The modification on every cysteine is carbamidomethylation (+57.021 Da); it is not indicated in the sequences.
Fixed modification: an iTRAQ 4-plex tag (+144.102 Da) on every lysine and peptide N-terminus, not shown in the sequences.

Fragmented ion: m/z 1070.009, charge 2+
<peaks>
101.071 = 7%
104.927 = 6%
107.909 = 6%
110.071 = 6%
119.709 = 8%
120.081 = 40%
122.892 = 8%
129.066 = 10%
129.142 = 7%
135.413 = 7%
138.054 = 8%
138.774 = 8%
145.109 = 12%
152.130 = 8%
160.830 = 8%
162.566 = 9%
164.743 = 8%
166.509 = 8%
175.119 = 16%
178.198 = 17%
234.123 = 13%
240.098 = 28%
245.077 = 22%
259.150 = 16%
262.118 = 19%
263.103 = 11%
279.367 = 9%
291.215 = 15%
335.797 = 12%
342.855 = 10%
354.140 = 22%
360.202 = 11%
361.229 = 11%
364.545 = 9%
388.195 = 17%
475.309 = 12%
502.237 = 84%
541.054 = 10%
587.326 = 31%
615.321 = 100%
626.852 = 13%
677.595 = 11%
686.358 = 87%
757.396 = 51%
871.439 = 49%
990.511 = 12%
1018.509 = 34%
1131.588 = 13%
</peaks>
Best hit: NENLAANFLLQQNFDED - 99%
Monoisotopic mass: 2138.0038 Da; Matched intensity: 67%; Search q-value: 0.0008; Protein: UV excision repair protein RAD23 homolog B (Rad23b, P54728); Protein positions: 400-416; Taxon: Mus musculus; Neutral mass: 2138.003 Da; Order not fixed by the main ion series: L10-D17
Peak assignments:
- 259.150: b1
- 388.195: b2
- 502.237: b3
- 615.321: b4
- 686.358: b5
- 757.396: b6
- 871.439: b7
- 1018.509: b8
- 1131.588: b9
- 245.077: y2-H2O
- 360.202: a2
- 587.326: a4
- 990.511: a8
- 234.123: int NF-CO
- 262.118: int NF
- 263.103: int FD
- 101.071: immonium Q
- 120.081: immonium F
- 145.109: tag ion

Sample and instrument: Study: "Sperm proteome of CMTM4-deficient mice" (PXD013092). The sample under study is from Mus musculus. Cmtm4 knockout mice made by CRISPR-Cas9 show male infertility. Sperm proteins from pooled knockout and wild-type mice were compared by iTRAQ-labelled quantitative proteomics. Conditions of this sample: material: sperm; itraq mix: Cmtm4 knockout and wild type. Enzyme: trypsin. The instrument was Q Exactive.